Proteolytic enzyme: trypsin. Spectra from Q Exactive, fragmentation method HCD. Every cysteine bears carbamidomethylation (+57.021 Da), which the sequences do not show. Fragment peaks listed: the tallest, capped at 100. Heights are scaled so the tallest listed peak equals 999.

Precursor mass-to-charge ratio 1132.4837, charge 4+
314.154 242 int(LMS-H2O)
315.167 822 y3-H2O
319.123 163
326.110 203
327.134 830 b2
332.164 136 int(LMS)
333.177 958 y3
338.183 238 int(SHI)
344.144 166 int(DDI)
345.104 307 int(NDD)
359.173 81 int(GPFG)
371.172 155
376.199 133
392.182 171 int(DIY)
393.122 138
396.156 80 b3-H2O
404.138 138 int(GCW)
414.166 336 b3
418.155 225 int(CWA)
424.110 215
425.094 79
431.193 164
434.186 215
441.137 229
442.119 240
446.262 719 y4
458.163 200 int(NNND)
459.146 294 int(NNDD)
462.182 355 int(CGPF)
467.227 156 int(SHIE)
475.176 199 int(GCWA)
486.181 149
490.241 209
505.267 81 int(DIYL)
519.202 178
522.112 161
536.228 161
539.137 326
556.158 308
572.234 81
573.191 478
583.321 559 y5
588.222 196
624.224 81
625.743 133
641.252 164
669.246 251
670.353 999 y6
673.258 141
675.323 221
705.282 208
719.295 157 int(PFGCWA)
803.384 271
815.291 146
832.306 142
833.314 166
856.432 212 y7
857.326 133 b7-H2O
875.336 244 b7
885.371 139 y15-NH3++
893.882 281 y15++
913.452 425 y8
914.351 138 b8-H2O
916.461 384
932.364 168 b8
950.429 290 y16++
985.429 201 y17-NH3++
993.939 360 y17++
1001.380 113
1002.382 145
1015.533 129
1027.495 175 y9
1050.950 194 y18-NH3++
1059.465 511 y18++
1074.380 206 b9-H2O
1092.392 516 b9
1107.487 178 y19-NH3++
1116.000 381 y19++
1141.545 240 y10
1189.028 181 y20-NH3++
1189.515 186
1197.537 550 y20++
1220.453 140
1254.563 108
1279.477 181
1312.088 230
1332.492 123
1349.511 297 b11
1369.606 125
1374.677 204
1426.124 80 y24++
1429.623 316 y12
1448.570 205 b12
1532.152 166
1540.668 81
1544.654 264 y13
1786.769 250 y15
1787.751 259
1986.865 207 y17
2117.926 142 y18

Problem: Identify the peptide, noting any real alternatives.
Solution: YYSCGPFGCWAVNNNDDIYLMSLNQDCQNNGWSHIEGK
Posterior probability: 99%

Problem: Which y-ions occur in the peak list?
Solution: y3, y4, y5, y6, y7, y8, y9, y10, y12, y13, y15, y16, y17, y18, y19, y20 and y24.

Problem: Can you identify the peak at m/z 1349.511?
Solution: Ion b11 is the peak at m/z 1349.511: the first 11 residues (YYSCGPFGCWA), charge 1+.